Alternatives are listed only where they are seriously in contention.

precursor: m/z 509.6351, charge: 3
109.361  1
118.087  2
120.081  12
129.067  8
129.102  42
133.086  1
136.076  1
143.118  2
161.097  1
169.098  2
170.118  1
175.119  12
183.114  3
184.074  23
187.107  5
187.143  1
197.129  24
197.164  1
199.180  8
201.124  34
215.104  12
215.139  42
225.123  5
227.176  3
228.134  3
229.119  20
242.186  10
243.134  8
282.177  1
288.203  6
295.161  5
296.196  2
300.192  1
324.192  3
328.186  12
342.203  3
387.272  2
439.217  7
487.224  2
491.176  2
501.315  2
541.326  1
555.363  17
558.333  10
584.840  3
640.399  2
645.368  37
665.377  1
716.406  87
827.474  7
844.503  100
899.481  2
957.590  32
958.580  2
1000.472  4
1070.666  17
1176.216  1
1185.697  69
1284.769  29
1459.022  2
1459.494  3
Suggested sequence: EIVDIIKASGNVLR (99%)
Elemental formula: C67H119N19O21
Precursor error: +0.4 ppm
Matched intensity: 76%
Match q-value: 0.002
Neutral mass: 1525.883 Da
Stretches of unproven order: E1-I2
Marked peaks:
y8 844.503
y7 716.406
y11 1185.697
a2 215.139
y6 645.368
internal-DI-CO 201.124
y9 957.590
y12 1284.769
internal-DI 229.119
y10 1070.666
internal-IVD 328.186
y1 175.119
internal-VD 215.104
y5 558.333
internal-IK 242.186
b2 243.134
internal-II-CO 199.180
b4-H2O 439.217
y8-NH3 827.474
y2 288.203
b2-H2O 225.123
internal-VD-CO 187.107
b3-H2O 324.192
b3 342.203
y11-NH3(2+) 584.840
internal-II 227.176
y4 501.315
y3 387.272

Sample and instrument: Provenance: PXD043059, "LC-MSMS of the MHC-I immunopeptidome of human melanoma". Taxonomy: Homo sapiens. Experimental condition: extract: MHC class I immunoprecipitated peptides. These are peptides measured without any protease digest. The instrument used was orbitrap.